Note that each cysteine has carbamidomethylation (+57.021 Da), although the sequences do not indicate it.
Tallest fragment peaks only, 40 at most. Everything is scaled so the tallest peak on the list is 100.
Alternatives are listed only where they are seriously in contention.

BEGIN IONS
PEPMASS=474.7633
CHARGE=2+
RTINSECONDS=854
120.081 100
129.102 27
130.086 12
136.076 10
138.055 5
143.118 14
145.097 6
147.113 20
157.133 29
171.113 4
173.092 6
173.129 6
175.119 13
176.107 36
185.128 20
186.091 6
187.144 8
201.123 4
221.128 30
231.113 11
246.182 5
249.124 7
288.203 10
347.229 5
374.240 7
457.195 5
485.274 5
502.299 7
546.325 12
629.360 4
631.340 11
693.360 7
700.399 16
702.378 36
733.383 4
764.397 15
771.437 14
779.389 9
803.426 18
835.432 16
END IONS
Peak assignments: 147.113 -> y1 +K; 347.229 -> y3 +SL; 546.325 -> y5 +AQ; 693.360 -> y6 +M[Oxidation]; 764.397 -> y7 +A; 835.432 -> y8 +A; 185.128 -> b2 +IA; 129.102 -> y1-H2O; 130.086 -> y1-NH3; 629.360 -> y6-CH4SO; 700.399 -> y7-CH4SO; 771.437 -> y8-CH4SO; 157.133 -> a2
Likeliest peptide: IAAM[Oxidation]AQSLK (50%); or IAAM[Oxidation]AQSIK (50%)
Mass alone cannot separate the I and L versions.
Probably co-isolated: FTAEQGAVK (2+), giving 246.182 -> y2; 249.124 -> b2; 374.240 -> y4; 502.299 -> y5; 631.340 -> y6; 702.378 -> y7; 803.426 -> y8

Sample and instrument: Peptides were generated by digestion with trypsin. Instrument = Q Exactive HF; fragmentation = HCD.